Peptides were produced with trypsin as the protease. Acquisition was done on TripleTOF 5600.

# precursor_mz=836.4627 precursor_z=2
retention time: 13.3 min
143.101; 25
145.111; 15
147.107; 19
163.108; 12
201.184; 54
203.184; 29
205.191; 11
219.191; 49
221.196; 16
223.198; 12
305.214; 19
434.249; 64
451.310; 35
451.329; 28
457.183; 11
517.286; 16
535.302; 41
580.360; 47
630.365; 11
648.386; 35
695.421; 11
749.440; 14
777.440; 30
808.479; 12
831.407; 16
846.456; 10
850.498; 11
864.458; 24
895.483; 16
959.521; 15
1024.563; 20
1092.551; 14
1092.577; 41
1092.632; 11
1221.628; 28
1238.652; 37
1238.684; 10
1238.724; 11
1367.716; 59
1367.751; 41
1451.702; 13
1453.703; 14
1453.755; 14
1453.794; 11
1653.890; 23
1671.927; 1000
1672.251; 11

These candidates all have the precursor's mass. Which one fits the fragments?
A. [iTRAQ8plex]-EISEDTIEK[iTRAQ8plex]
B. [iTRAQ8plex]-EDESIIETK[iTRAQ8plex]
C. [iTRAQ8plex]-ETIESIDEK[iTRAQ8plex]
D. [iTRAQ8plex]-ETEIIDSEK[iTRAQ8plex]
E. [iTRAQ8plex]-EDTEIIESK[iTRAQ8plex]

C
Match counts for b and y ions: 6 for A, 4 for B, 12 for C, 8 for D and 4 for E.

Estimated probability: 99%
Identified fragments: {"y1": 451.31, "y2": 580.36, "y4": 808.48, "y6": 1024.56, "y8": 1238.68, "b1": 434.25, "b2": 535.30, "b3": 648.39, "b4": 777.44, "b5": 864.46, "b7": 1092.58, "b8": 1221.63, "b2-18": 517.29, "b3-18": 630.37, "b5-18": 846.46, "b6-18": 959.52, "a4": 749.44, "prec": 1671.93, "whole tag": 305.21}